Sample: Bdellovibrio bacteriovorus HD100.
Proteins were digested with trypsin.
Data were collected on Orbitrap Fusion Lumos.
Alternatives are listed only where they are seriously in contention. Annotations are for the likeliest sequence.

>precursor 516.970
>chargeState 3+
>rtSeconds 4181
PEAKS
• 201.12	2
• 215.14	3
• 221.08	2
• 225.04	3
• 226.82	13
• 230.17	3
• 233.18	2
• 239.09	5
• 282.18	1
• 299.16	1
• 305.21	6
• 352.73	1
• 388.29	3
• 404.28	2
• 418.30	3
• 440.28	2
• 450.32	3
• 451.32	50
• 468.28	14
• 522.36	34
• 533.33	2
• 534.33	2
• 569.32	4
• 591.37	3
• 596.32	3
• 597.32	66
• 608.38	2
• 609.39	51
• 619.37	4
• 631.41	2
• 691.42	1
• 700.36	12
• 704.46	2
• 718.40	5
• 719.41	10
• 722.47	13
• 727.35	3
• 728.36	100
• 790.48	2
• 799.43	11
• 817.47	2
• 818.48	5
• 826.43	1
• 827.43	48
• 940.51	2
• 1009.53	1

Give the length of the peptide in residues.
8 residues long.

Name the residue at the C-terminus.
K, lysine.

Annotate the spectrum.
451.32 y1+; 522.36 y2+; 609.39 y3+; 722.47 y4+; 468.28 b1+; 597.32 b2+; 728.36 b3+; 827.43 b4+; 940.51 b5+; 591.37 y3-H2O+; 704.46 y4-H2O+; 352.73 y4-H2O++; 1009.53 b6-H2O+; 440.28 a1+; 569.32 a2+; 700.36 a3+; 799.43 a4+; 201.12 int. LS; 305.21 intact tag

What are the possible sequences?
{"(+304.21)-YEMVLSAK(+304.21)": "very high"}

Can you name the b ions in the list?
b1, b2, b3, b4 and b5.

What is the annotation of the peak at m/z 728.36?
It is b3+ at m/z 728.36: the first 3 residues (YEM), charge 1+.